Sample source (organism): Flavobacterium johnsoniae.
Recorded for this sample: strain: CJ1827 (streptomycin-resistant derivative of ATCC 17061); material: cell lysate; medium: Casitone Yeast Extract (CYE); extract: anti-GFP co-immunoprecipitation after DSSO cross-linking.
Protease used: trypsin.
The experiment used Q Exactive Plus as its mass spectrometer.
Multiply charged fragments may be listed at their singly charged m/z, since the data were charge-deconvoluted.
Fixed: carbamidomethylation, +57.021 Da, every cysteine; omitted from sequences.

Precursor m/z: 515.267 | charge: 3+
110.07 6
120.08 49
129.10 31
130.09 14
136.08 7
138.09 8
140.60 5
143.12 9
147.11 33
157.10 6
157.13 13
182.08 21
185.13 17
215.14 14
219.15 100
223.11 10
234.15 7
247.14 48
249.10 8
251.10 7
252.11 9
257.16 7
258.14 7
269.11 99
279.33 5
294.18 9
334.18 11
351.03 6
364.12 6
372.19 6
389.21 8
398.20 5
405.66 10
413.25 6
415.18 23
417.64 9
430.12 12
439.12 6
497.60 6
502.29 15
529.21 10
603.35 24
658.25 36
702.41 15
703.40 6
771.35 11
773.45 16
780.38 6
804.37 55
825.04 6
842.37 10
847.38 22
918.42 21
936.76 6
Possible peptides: {"NHYNELAVTLNQK": "99%"}
Chemical formula: C67H106N20O22
Theoretical neutral mass: 1542.7791 Da
Matched intensity: 32%
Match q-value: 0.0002
Neutral mass: 1542.779 Da
Order not fixed by the main ion series: N1-H2
Peak labels: b5 = 658.25 | y1 = 147.11 | y1-H2O = 129.10 | y5 = 603.35 | b3 = 415.18 | y7 = 773.45 | y6 = 702.41 | y4 = 502.29 | y1-NH3 = 130.09 | b6 = 771.35 | b7 = 842.37 | b4 = 529.21 | b2 = 252.11 | y3 = 389.21 | y2 2+ = 138.09 | immonium Y = 136.08 | y2-NH3 = 258.14 | y2-H2O = 257.16 | immonium H = 110.07 | y3-NH3 = 372.19